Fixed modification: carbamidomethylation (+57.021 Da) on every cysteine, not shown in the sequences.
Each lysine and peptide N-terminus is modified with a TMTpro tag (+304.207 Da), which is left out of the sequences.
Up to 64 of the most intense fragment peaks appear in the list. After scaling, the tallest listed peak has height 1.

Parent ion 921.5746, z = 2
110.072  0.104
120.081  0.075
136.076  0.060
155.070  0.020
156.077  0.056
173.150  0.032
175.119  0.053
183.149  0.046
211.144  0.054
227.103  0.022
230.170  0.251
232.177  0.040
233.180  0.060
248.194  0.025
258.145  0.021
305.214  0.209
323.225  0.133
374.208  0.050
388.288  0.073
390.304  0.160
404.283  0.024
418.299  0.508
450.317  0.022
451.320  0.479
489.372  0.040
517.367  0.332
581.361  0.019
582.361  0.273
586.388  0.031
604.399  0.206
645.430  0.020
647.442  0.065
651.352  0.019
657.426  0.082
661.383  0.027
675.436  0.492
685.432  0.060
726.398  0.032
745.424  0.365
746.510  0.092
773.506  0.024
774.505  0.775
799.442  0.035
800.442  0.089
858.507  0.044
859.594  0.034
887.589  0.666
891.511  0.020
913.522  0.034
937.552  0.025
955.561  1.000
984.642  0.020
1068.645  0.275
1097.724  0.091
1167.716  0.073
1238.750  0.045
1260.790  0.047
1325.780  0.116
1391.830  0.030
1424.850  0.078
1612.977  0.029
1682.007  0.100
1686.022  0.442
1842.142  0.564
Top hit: LVSAVLPIYMK
Probability correct: 0.99
Competing matches: none
Monoisotopic mass: 1841.1346 Da; Bond coverage: 10 of 10; Species: Python bivittatus; Order not fixed by the main ion series: none
Assigned peaks:
  136.076 imm(Y)
  183.149 LP-CO internal
  211.144 LP internal
  258.145 VSA internal
  305.214 tag ion
  374.208 PIY internal
  390.304 a1
  418.299 b1
  451.320 y1
  489.372 a2
  517.367 b2
  582.361 y2
  586.388 b3-H2O
  604.399 b3
  647.442 a4
  657.426 b4-H2O
  675.436 b4
  745.424 y3
  746.510 a5
  774.505 b5
  858.507 y4
  859.594 a6
  887.589 b6
  955.561 y5
  984.642 b7
  1068.645 y6
  1097.724 b8
  1167.716 y7
  1238.750 y8
  1260.790 b9
  1325.780 y9
  1391.830 b10
  1424.850 y10
  1842.142 parent

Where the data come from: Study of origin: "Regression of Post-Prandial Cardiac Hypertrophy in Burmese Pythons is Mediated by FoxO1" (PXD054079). Taxonomy: Python bivittatus. The protease used was trypsin. Acquisition was done on Q Exactive HF-X. Note that fragments of known charge are reported as if singly charged.